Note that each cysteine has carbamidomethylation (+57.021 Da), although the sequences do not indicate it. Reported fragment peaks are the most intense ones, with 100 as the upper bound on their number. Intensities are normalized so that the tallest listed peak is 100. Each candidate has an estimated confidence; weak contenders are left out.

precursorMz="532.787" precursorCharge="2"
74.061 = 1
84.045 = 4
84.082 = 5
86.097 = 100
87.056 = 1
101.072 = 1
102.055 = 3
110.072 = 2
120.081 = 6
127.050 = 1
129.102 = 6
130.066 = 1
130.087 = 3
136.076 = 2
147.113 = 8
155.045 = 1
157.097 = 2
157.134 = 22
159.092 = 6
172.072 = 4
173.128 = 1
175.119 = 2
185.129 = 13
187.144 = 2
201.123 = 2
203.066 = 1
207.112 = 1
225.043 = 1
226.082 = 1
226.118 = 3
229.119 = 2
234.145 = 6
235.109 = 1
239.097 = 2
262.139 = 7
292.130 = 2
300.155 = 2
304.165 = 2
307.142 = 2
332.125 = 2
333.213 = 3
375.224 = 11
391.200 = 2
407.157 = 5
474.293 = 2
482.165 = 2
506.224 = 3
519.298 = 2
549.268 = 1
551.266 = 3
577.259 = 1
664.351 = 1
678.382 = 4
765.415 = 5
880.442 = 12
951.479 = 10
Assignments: 147.11: y1, 262.14: y2, 375.22: y3, 474.29: y4, 678.38: y6, 765.42: y7, 880.44: y8, 951.48: y9, 185.13: b2, 300.16: b3, 129.10: y1-H2O, 130.09: y1-NH3, 157.13: a2, 157.10: int. GV, 201.12: int. LD-CO, 203.07: int. DS, 207.11: int. SF-CO, 229.12: int. LD, 235.11: int. SF, 292.13: int. SFG, 304.17: int. FGV, 391.20: int. SFGV, 407.16: int. DSFG, 84.08: K-NH3 immonium, 86.10: L/I immonium, 120.08: F immonium
Possible sequences:
1. IADSFGVLDK | near certain
Molecular formula: C48H77N11O16
Explained intensity: 78%
Backbone bonds with an ion: 8 of 9
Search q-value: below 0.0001
Precursor neutral mass: 1063.559 Da
Stretches of unproven order: F5-G6

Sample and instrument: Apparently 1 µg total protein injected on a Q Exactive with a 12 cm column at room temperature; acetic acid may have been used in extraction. The digesting enzyme was trypsin. Spectra were acquired by HCD fragmentation.